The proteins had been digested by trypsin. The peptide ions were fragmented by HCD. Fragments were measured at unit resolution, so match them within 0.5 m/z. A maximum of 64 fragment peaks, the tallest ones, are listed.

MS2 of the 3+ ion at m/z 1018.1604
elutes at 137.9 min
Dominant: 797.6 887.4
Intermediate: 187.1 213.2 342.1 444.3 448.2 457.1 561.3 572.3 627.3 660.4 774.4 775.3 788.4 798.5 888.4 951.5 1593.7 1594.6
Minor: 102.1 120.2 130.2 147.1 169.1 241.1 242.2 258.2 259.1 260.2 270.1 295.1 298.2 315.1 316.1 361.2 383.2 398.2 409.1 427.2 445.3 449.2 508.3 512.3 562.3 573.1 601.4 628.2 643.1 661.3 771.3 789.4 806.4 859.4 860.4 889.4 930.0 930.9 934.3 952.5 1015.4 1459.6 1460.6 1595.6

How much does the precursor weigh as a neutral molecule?
3051.459 Da, obtained as 3 × (m/z − 1.00728).

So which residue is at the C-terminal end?
K = lysine.

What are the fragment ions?
147.1 y1+ | 260.2 y2+ | 361.2 y3+ | 448.2 y4+ | 561.3 y5+ | 660.4 y6+ | 788.4 y7+ | 951.5 y8+ | 1593.7 y14+ | 797.6 y14++ | 270.1 b2+ | 383.2 b3+ | 512.3 b4+ | 627.3 b5+ | 774.4 b6+ | 887.4 b7+ | 444.3 b7++ | 1015.4 b8+ | 508.3 b8++ | 601.4 b10++ | 1459.6 b12+ | 771.3 y7-NH3+ | 120.2 immonium F | 449.2 y4+ isotope | 562.3 y5+ isotope | 628.2 b5+ isotope | 661.3 y6+ isotope | 775.3 b6+ isotope | 789.4 y7+ isotope | 888.4 b7+ isotope | 952.5 y8+ isotope | 1460.6 b12+ isotope | 1594.6 y14+ isotope

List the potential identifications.
RLLEDFLQEGEEPDEDDAYQVLSTLK 0.99

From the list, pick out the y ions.
y1, y2, y3, y4, y5, y6, y7, y8 and y14.

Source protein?
Cohesin subunit SA-2 (Stag2, O35638), residues 667 to 692.